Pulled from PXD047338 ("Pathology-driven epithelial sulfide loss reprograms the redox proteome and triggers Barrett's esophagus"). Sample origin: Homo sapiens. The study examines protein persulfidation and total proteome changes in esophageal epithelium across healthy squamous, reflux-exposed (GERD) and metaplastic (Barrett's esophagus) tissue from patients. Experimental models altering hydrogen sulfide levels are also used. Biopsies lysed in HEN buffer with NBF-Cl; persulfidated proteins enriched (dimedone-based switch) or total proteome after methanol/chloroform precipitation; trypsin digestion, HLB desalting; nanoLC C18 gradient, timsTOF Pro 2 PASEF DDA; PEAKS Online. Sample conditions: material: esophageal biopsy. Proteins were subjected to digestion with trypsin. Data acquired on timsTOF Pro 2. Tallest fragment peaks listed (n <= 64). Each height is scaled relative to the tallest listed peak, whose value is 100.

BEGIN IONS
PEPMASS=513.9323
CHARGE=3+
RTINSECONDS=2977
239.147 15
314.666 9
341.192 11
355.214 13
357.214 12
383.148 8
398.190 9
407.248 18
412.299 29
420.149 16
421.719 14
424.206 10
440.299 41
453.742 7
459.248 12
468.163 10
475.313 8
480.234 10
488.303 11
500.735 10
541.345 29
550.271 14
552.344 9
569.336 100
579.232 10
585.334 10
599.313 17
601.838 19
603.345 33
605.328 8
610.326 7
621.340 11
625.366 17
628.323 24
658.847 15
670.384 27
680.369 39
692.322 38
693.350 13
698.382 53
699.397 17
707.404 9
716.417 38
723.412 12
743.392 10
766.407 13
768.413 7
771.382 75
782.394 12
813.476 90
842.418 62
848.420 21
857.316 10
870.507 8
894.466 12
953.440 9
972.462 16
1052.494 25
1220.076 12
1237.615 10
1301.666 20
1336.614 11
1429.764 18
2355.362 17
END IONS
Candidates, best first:
1) VRALEEAN(-nh3)ADLEVK (prob. 0.40)
Measured neutral mass: 1538.775 Da
Assignments: [(239.147, "b2-NH3"), (357.214, "y3-H2O"), (412.299, "a4"), (421.719, "y8(2+)"), (440.299, "b4"), (488.303, "y4"), (541.345, "a5"), (569.336, "b5"), (585.334, "y5-H2O"), (603.345, "y5"), (670.384, "a6"), (680.369, "b6-H2O"), (698.382, "b6"), (771.382, "y7"), (842.418, "y8"), (848.420, "b8-H2O"), (953.440, "y9-H2O"), (1052.494, "b10")]